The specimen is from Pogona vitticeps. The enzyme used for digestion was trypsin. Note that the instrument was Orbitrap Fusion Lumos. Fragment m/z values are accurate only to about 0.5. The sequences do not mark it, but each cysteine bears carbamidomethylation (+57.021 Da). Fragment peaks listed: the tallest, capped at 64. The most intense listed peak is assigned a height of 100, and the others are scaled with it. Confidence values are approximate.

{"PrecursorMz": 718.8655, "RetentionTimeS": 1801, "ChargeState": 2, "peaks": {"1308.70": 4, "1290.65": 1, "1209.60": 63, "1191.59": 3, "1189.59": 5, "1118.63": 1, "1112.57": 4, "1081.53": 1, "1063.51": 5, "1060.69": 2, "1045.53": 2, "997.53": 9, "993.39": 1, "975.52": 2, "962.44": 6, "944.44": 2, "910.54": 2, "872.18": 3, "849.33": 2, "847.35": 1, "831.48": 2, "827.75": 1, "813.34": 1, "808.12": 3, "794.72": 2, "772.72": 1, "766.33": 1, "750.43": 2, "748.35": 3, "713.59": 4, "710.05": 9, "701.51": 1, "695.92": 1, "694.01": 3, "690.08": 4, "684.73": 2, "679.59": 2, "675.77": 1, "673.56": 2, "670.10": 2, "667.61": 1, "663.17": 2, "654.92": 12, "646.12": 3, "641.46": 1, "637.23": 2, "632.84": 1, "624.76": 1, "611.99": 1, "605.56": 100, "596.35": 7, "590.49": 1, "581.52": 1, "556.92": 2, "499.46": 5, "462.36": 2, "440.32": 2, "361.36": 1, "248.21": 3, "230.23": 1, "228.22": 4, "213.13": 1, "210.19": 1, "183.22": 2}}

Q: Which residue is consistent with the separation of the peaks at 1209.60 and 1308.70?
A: The residue matching the gap of 99.10 is valine (V), residue mass 99.07.

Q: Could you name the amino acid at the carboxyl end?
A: That is lysine (K).

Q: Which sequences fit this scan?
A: KVPDSCCKTITK 0.99

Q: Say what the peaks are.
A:
| m/z | ion |
|---|---|
| 248.21 | y2 |
| 910.54 | y7 |
| 997.53 | y8 |
| 1112.57 | y9 |
| 556.92 | y9^2 |
| 1209.60 | y10 |
| 605.56 | y10^2 |
| 1308.70 | y11 |
| 654.92 | y11^2 |
| 228.22 | b2 |
| 1189.59 | b10 |
| 1191.59 | y10-18 |
| 596.35 | y10-18^2 |
| 710.05 | parent-18^2 |

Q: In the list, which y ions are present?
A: y2, y7, y8, y9, y10 and y11.

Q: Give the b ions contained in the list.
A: b2 and b10.